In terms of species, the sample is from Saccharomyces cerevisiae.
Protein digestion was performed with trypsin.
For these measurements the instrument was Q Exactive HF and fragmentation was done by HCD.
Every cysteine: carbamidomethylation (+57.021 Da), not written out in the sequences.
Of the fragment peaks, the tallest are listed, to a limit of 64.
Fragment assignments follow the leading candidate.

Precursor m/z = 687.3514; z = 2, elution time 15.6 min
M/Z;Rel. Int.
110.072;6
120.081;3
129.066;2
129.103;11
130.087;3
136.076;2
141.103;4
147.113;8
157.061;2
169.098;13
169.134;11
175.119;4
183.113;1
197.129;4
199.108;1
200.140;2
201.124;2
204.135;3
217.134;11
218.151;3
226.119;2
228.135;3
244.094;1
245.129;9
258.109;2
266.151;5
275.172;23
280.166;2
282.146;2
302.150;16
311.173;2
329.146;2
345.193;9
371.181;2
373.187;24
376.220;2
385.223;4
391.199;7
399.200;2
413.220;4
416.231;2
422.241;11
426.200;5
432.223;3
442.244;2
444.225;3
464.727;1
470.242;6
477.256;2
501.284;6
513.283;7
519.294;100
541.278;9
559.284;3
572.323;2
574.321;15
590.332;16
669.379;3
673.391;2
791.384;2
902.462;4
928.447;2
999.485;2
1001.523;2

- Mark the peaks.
  y(3) (275.17), y(6) (574.32), y(1)-H2O (129.10), y(11)-NH3(2+) (541.28), y(1) (147.11), y(9) (902.46), y(2) (204.14), y(1)-NH3 (130.09), y(4) (376.22), y(7) (673.39), b(3)-H2O (258.11), b(2)-H2O (157.06), y(10) (1001.52)

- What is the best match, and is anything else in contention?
  SSTPVNDVPTTAGK, 0.99